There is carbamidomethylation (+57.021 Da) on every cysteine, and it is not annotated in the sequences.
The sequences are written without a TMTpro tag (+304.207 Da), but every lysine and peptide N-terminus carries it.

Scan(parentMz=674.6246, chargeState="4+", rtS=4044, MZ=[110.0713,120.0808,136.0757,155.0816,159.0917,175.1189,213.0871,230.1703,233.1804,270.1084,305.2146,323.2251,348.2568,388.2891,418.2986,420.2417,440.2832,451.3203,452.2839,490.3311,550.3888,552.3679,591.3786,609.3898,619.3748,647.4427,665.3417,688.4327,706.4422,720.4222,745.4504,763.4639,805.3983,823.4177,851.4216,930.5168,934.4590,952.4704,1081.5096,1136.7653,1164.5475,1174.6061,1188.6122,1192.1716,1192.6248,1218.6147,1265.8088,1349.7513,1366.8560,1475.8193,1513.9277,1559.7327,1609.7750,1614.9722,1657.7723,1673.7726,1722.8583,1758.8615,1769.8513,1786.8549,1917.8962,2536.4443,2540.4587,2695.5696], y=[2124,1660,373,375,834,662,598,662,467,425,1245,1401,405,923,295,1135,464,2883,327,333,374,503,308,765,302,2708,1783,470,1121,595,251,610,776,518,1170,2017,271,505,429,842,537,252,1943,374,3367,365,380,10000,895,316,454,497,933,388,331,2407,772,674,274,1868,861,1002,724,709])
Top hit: STGDWTETFTEGKPVK (99%)
Molecular formula: C103[13C]21H194N22[15N]6O37
Calculated monoisotopic mass: 2694.4686 Da
Mass error: +0.2 ppm
Backbone bonds with an ion: 11 of 15
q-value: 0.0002
Protein match: Reticulon-3 (Rtn3, Q6RJR6)
Protein positions: 366-381
Measured neutral mass: 2694.469 Da
Labelled peaks: 451.3203: y(1), 550.3888: y(2), 647.4427: y(3), 1136.7653: y(5), 1265.8088: y(6), 1366.8560: y(7), 1513.9277: y(8), 1614.9722: y(9), 665.3417: b(4), 851.4216: b(5), 952.4704: b(6), 1081.5096: b(7), 1559.7327: b(11), 934.4590: b(6)-H2O, 1164.5475: b(8)-H2O, 619.3748: int EGK, 720.4222: int TEGK, 120.0808: imm F, 159.0917: imm W, 305.2146: whole tag

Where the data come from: Organism of origin: Rattus norvegicus. The sample: material: hippocampus; time: aged (70 weeks old at start); tmt mix: ethanol gavage and water gavage rats; fraction: 4. Protease used: trypsin. Acquired on Q Exactive HF.